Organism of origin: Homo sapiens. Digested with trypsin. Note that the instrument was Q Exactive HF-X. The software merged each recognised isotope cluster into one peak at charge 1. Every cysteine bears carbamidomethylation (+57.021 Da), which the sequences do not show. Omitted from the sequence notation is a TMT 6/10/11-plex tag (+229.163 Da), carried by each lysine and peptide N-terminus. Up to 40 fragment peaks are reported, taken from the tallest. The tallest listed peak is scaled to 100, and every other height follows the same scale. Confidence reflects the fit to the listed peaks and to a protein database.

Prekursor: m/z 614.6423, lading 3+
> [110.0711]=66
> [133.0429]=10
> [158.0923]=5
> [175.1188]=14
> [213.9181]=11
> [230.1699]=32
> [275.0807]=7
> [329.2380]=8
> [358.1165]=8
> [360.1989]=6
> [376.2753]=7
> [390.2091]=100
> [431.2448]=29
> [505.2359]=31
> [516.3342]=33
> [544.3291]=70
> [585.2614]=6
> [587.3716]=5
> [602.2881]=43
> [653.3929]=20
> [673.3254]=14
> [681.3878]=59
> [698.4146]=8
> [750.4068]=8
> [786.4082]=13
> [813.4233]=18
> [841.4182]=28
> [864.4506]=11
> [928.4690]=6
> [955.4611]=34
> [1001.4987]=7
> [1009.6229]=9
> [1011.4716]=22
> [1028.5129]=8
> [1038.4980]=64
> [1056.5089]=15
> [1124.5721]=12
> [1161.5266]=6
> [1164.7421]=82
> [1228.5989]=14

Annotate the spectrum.
immonium H = 110.0711 | immonium C(cam) = 133.0429 | y1-NH3+ = 158.0923 | y1+ = 175.1188 | cleaved tag = 230.1699 | CN internal = 275.0807 | y4+ = 390.2091 | b2+ = 431.2448 | y5+ = 505.2359 | a3+ = 516.3342 | b3+ = 544.3291 | y6-NH3+ = 585.2614 | y6+ = 602.2881 | a4+ = 653.3929 | y7+ = 673.3254 | b4+ = 681.3878 | y8+ = 786.4082 | a5+ = 813.4233 | b5+ = 841.4182 | b6+ = 955.4611 | y10+ = 1001.4987 | a7+ = 1028.5129 | b7-H2O+ = 1038.4980 | b7+ = 1056.5089 | y11+ = 1161.5266

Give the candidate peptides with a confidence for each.
  SNIHCNTIAPN(deam)AGSR, 0.99

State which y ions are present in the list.
y1, y4, y5, y6, y7, y8, y10 and y11.